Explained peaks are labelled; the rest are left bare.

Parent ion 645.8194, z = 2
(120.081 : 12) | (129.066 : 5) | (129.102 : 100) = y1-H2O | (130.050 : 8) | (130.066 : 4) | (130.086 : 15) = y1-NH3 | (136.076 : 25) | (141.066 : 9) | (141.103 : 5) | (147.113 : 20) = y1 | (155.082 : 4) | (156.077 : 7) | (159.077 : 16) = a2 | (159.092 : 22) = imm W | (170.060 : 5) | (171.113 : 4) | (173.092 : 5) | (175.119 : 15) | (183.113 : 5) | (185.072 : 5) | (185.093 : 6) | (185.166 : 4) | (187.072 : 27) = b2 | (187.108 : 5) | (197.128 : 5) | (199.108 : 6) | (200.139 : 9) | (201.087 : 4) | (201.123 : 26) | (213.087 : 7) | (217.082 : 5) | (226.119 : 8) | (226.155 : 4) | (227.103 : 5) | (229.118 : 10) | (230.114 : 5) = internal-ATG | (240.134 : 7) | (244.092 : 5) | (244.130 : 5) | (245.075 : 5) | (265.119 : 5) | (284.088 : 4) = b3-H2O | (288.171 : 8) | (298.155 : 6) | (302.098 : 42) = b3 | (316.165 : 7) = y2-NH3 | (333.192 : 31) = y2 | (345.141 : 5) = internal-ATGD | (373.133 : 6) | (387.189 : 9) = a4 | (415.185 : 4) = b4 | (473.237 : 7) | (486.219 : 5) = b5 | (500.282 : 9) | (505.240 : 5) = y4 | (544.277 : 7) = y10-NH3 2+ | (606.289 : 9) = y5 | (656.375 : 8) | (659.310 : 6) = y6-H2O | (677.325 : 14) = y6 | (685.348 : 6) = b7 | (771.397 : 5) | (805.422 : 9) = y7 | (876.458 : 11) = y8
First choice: GEDIAKATGDWK [0.99]
Precursor mass error: -0.7 ppm | Intensity explained: 56% | Bond coverage: 9 of 11 | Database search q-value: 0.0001 | Observed mass: 1289.624 Da | Termini: one end was not made by the enzyme | Order not shown by the fragments: G1-E2, G9-D10

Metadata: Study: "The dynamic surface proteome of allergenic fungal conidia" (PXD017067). Sample conditions: organism: Alternaria alternata; material: resting conidia. The proteins were cleaved with trypsin. Acquisition instrument: Q Exactive.